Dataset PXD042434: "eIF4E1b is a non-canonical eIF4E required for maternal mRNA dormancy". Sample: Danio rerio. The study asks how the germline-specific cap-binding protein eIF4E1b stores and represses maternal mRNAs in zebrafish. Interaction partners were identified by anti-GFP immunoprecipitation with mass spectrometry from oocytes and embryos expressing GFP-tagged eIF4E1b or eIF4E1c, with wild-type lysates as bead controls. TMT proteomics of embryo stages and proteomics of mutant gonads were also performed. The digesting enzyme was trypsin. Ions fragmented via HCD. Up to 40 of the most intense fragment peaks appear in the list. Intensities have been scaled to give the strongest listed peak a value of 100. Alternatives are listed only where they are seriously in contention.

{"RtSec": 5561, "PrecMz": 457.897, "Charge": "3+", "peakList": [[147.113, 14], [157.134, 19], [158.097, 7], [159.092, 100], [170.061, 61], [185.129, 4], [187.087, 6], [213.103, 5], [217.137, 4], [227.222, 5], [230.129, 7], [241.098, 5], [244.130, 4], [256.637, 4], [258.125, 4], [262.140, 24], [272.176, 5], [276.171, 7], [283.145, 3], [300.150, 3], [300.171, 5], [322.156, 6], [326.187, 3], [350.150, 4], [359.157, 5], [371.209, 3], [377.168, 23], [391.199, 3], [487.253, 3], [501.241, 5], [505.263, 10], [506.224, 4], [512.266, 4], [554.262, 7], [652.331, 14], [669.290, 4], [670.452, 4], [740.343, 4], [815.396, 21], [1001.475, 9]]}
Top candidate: WALWYFKN(deam)DK [0.99]
PTMs: deamidation on N8
Formula: C69H90N14O16
Calculated monoisotopic mass: 1370.6659 Da
Share of listed intensity explained: 72%
Bond coverage: 8 of 9
Precursor neutral mass: 1370.669 Da
Labelled peaks: 147.113: y1 | 262.140: y2 | 377.168: y3 | 505.263: y4 | 652.331: y5 | 815.396: y6 | 1001.475: y7 | 501.241: y7++ | 258.125: b2 | 371.209: b3 | 244.130: y2-H2O | 359.157: y3-H2O | 487.253: y4-H2O | 230.129: a2 | 157.134: internal AL-CO | 185.129: internal AL | 272.176: internal LW-CO | 276.171: internal FK | 300.171: internal LW | 322.156: internal WY-CO | 350.150: internal WY | 391.199: internal FKN(deam) | 506.224: internal FKN(deam)D | 554.262: internal YFKN(deam) | 159.092: immonium W